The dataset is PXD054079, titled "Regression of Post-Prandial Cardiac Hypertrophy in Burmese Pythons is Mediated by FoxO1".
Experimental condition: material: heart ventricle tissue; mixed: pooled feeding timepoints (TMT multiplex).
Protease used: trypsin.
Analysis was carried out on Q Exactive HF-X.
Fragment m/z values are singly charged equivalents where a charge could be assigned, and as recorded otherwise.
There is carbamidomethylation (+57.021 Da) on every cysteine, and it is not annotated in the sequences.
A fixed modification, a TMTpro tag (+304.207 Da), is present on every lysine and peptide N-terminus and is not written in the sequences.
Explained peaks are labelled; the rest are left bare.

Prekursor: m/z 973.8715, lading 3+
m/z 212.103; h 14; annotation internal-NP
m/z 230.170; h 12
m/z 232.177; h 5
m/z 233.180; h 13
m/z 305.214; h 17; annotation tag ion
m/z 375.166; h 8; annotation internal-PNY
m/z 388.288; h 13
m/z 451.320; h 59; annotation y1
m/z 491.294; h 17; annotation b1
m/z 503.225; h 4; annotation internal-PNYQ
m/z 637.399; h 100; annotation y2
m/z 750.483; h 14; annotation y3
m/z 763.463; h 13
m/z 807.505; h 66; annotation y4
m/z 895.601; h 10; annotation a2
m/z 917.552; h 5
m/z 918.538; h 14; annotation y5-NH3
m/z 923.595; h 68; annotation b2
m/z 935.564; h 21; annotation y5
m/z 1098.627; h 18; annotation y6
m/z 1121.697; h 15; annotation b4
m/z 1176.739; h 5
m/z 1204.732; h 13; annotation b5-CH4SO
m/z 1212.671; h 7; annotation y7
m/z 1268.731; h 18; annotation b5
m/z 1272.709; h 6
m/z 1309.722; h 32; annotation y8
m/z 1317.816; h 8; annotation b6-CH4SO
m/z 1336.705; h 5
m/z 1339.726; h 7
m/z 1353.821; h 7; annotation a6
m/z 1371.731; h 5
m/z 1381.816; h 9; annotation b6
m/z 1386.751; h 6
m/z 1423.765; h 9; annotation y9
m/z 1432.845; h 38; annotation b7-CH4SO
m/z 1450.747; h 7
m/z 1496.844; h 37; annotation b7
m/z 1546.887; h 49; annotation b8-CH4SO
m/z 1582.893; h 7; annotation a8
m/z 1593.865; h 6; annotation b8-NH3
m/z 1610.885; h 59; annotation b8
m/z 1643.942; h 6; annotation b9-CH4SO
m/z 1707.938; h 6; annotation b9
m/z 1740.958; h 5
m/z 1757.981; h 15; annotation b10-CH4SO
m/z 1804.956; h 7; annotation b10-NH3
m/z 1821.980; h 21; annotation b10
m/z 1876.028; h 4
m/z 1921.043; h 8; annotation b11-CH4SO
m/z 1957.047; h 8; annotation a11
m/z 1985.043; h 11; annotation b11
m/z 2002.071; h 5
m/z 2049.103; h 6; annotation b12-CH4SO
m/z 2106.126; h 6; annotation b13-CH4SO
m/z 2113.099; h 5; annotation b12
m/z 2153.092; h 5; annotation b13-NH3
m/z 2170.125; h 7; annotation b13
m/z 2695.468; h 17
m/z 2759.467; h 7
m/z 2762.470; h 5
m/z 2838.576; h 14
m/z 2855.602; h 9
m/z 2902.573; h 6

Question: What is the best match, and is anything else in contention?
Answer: {"WKPTM[Oxidation]IDNPNYQGIWK": 0.95}

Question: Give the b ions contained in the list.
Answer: b1, b2, b4, b5, b6, b7, b8, b9, b10, b11, b12 and b13.

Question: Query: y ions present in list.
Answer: y1, y2, y3, y4, y5, y6, y7, y8 and y9.